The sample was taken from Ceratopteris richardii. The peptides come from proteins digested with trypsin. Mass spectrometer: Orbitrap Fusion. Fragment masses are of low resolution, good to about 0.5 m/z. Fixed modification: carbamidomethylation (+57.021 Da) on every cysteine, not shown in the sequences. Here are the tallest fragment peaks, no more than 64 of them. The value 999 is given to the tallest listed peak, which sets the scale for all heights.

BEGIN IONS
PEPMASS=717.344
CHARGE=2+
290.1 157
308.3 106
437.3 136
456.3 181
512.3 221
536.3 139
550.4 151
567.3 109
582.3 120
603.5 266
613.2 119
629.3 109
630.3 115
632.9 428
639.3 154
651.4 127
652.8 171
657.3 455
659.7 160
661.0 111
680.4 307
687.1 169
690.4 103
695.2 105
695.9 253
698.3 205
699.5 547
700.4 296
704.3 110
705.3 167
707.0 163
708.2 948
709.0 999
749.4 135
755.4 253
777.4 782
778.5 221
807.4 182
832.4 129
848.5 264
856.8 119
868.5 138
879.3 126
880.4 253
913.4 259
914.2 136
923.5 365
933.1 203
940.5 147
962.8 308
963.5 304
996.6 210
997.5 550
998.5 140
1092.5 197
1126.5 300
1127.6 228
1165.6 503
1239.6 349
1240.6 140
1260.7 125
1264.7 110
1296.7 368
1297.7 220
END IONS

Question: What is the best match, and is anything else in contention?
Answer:
1) HGLEGYPFTQER (prob. 99%)

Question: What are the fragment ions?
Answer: b3 at 308.3, b4 at 437.3, a6 at 629.3, b6-H2O at 639.3, b6 at 657.3, y5 at 680.4, prec-H2O²⁺ at 708.2, y6 at 777.4, y6 13C at 778.5, y7-NH3 at 923.5, y7 at 940.5, y8 at 997.5, y8 13C at 998.5, y9 at 1126.5, y9 13C at 1127.6, y10 at 1239.6, y10 13C at 1240.6, y11 at 1296.7, y11 13C at 1297.7

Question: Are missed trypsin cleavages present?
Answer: There are none.